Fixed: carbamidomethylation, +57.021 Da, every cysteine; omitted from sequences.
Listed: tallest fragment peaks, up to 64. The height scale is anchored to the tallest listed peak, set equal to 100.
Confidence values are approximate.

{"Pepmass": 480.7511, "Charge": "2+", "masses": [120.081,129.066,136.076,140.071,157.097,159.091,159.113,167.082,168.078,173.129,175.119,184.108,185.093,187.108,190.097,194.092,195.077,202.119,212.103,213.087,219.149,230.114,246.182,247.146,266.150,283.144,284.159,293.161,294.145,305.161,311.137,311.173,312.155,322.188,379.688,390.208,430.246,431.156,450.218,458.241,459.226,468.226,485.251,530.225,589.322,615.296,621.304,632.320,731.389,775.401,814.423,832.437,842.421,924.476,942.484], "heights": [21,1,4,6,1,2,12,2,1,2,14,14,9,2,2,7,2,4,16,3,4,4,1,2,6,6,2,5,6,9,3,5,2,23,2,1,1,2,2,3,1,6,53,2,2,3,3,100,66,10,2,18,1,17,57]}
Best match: QTVFYFR 99%
Modifications: none; Molecular formula: C47H65N11O11; Calculated monoisotopic mass: 959.4865 Da; Precursor mass error: +1.2 ppm; Share of listed intensity explained: 68%; Backbone bonds with an ion: 6 of 6; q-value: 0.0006; Protein match: type I protein arginine methyltransferase (LOC113493160, A0A7E5VEU9); Residues: 471-477; Order not fixed by the main ion series: none
Matched peaks:
| m/z | ion |
|---|---|
| 175.119 | y1 |
| 322.188 | y2 |
| 485.251 | y3 |
| 632.320 | y4 |
| 731.389 | y5 |
| 832.437 | y6 |
| 230.114 | b2 |
| 305.161 | y2-NH3 |
| 468.226 | y3-NH3 |
| 615.296 | y4-NH3 |
| 814.423 | y6-H2O |
| 212.103 | b2-H2O |
| 213.087 | b2-NH3 |
| 311.173 | b3-H2O |
| 312.155 | b3-NH3 |
| 458.241 | b4-H2O |
| 459.226 | b4-NH3 |
| 621.304 | b5-H2O |
| 202.119 | a2 |
| 219.149 | VF-CO internal |
| 247.146 | VF internal |
| 283.144 | FY-CO internal |
| 311.137 | FY internal |
| 120.081 | immonium F |
| 136.076 | immonium Y |

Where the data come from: Species in the dataset: Spodoptera frugiperda and Trichoplusia ni. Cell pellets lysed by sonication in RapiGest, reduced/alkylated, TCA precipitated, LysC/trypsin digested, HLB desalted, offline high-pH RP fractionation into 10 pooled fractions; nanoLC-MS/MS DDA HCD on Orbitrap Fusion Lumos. Conditions of this sample: strain: High Five; material: cells; extract: tryptic peptides, high pH reversed-phase prefractionated; method: MaxQuant Andromeda peak list, HCD FTMS. The proteins were cleaved with trypsin. The software merged each recognised isotope cluster into one peak at charge 1.